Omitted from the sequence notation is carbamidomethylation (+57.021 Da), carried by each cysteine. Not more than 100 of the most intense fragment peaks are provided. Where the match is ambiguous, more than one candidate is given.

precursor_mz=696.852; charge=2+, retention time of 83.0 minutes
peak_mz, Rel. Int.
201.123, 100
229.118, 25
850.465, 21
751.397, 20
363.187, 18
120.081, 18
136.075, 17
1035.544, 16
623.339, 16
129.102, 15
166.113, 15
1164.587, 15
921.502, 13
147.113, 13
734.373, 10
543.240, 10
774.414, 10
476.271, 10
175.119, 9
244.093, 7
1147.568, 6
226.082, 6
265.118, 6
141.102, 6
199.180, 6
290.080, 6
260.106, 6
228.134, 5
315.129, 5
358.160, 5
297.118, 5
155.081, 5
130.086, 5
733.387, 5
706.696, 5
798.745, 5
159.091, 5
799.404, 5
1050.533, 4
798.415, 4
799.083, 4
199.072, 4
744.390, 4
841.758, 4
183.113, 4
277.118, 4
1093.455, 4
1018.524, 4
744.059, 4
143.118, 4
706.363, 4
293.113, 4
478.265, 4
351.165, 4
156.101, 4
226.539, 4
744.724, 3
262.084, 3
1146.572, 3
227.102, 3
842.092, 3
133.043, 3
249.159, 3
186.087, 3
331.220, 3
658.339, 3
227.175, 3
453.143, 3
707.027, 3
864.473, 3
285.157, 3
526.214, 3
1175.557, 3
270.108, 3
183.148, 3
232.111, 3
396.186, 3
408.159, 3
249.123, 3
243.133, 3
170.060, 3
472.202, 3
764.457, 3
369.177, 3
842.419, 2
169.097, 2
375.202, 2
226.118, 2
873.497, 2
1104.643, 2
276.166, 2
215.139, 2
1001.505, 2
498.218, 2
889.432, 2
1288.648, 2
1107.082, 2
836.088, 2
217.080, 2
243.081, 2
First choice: DIENAVQFLSEK, probability 99%
PTMs: none | Theoretical neutral mass: 1391.6933 Da | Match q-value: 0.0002 | From protein: tRNA modification GTPase MnmE (mnmE, H9U9Y2) | Position in protein: 252-263
Annotation:
120.081,F immonium
129.102,y1-18
130.086,y1-17
147.113,y1
186.087,internal NA
199.072,internal SE-18
201.123,a2
215.139,internal IE-28
217.080,internal SE
226.082,internal EN-18
228.134,internal VQ
229.118,b2
243.133,internal IE
244.093,internal EN
285.157,internal NAV
297.118,internal ENA-18
315.129,internal ENA
358.160,b3
363.187,y3
375.202,internal VQF
472.202,b4
476.271,y4
526.214,b5-17
543.240,b5
623.339,y5
733.387,y6-18
734.373,y6-17
751.397,y6
850.465,y7
921.502,y8
1018.524,y9-17
1035.544,y9
1146.572,y10-18
1147.568,y10-17
1164.587,y10

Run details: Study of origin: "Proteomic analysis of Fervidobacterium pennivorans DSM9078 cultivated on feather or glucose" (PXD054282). The origin of the sample is Fervidobacterium pennivorans DSM 9078. Recorded for this sample: strain: DSM 9078; genome: CP003260. The protein sample was treated with trypsin for digestion. Run on Orbitrap Exploris 480.